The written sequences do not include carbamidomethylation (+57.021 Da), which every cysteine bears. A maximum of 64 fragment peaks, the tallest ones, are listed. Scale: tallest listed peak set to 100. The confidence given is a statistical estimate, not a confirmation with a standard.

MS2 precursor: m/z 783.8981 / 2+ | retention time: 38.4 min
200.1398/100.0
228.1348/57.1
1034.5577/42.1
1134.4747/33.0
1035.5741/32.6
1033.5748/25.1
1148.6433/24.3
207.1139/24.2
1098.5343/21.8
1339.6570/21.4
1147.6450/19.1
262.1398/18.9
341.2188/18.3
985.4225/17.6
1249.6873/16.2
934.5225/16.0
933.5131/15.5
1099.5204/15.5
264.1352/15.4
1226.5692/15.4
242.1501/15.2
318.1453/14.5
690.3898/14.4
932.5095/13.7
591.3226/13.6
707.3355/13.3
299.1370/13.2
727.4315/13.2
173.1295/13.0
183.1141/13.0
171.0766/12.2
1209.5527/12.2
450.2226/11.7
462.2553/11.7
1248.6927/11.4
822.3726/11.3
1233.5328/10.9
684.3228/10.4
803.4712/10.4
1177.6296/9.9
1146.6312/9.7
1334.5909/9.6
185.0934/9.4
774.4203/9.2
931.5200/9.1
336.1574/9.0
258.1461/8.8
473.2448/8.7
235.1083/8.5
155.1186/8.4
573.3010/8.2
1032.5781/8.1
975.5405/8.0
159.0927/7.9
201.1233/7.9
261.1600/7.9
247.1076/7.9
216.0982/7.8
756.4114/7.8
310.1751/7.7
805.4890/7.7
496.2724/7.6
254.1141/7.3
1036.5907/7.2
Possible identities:
#1 NIIQLYDSFYYK	0.99
Modified residues: none
Chemical formula: C76H107N15O21
Share of listed intensity explained: 31%
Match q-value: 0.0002
Measured neutral mass: 1565.782 Da
Order not fixed by the main ion series: N1-I2, S8-F9, Y11-K12
Fragment matches:
310.1751 → y2
473.2448 → y3
707.3355 → y5
822.3726 → y6
985.4225 → y7
1098.5343 → y8
1226.5692 → y9
1339.6570 → y10
228.1348 → b2
341.2188 → b3
1209.5527 → y9-NH3
200.1398 → a2
Likely co-fragmented peptide: SFTVGDMFSFTSDK [z=2] - b2 235.1083, y2 262.1398, b3 336.1574, y4 450.2226, y6 684.3228, y10 1134.4747, y12 1334.5909

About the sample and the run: Recorded for this sample: organism: Plasmodium falciparum; strain: NF54; extract: streptavidin pull-down of biotinylated proteins; method: nanoLC-MS/MS Orbitrap Exploris 480 DDA positive mode. The peptides result from digestion with trypsin. Fragmentation used: HCD.